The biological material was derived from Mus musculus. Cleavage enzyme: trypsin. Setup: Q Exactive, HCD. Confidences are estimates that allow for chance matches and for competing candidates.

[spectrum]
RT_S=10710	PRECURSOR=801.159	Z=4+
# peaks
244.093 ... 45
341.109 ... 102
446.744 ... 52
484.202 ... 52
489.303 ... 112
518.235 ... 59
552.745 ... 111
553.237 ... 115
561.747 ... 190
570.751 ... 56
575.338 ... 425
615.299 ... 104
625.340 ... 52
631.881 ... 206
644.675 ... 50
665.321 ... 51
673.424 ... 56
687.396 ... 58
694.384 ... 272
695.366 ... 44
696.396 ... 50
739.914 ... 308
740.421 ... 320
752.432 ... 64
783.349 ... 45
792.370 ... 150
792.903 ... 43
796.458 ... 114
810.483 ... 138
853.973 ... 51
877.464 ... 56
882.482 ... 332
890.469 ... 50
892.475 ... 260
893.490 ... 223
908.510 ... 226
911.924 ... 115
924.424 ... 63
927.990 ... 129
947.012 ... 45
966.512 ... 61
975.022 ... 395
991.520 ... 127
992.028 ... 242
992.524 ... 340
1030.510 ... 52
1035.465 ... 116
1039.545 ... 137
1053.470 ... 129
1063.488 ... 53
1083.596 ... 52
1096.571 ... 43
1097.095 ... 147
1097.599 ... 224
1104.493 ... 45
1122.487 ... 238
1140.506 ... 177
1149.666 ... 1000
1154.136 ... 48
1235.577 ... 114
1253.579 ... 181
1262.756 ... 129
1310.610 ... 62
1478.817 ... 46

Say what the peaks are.
* 489.30 = y5
* 673.42 = y7 +AL
* 810.48 = y8 +H
* 1149.67 = y11 +PEL
* 575.34 = y11^2
* 1262.76 = y12 +L
* 631.88 = y12^2
* 696.40 = y13^2 +E
* 1478.82 = y14 +S
* 739.91 = y14^2
* 796.46 = y15^2 +L
* 853.97 = y16^2 +D
* 882.48 = y17^2 +G
* 975.02 = y19^2 +GQ
* 924.42 = b7
* 1053.47 = b8 +E
* 1140.51 = b9 +S
* 570.75 = b9^2
* 1253.58 = b10 +I
* 1310.61 = b11 +G
* 687.40 = y13-H2O^2
* 966.51 = y19-NH3^2
* 792.37 = b6-H2O
* 1035.47 = b8-H2O
* 518.24 = b8-H2O^2
* 1122.49 = b9-H2O
* 561.75 = b9-H2O^2
* 1235.58 = b10-H2O
* 244.09 = internal-NE
* 740.42 = y14^2+i

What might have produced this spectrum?
1) ETYM[+15.9949]RINESIGQGDLSELPELHALTAGLK - 0.99

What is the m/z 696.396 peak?
m/z 696.396 is assigned as y13^2, that is, the last 13 residues (ELPELHALTAGLK), charge 2+.

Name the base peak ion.
At m/z 1149.666: y11, corresponding to the last 11 residues (PELHALTAGLK), charge 1+.